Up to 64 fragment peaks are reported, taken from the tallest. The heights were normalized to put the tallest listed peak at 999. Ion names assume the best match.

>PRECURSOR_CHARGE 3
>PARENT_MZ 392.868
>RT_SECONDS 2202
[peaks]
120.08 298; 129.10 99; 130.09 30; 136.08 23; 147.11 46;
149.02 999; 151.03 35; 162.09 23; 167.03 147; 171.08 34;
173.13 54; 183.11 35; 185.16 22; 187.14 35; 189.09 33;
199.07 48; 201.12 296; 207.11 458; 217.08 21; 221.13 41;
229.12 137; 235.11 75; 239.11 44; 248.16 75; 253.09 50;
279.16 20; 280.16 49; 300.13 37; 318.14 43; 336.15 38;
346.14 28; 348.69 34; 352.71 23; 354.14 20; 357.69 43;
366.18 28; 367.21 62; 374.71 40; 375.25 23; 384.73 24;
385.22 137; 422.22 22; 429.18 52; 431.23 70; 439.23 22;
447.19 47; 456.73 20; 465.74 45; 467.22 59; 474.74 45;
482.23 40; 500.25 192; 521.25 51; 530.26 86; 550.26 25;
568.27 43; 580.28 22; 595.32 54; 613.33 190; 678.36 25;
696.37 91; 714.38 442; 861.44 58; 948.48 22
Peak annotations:
147.11 → y1+
248.16 → y2+
385.22 → y3+
500.25 → y4+
613.33 → y5+
714.38 → y6+
357.69 → y6++
861.44 → y7+
431.23 → y7++
948.48 → y8+
474.74 → y8++
229.12 → b2+
129.10 → y1-H2O+
130.09 → y1-NH3+
367.21 → y3-H2O+
482.23 → y4-H2O+
595.32 → y5-H2O+
696.37 → y6-H2O+
348.69 → y6-H2O++
422.22 → y7-H2O++
465.74 → y8-H2O++
530.26 → y9-H2O++
201.12 → a2+
189.09 → int. ES-CO
199.07 → int. ES-H2O
207.11 → int. SF-CO
217.08 → int. ES
235.11 → int. SF
239.11 → int. HT
253.09 → int. DH
318.14 → int. SFT-H2O
336.15 → int. SFT
354.14 → int. DHT
366.18 → int. LDH
467.22 → int. TLDH
120.08 → F immonium
Best candidate: VESFTLDHTK (99%)
Mods: none
Calculated monoisotopic mass: 1175.5823 Da
Share of listed intensity explained: 64%
Observed mass: 1175.582 Da
Order not fixed by the main ion series: V1-E2

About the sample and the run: Sample conditions: organism: Lactiplantibacillus plantarum; strain: PCM 2675; material: extracellular vesicles; medium: MRS agar. Protease: trypsin. The instrument in this experiment was Q Exactive HF.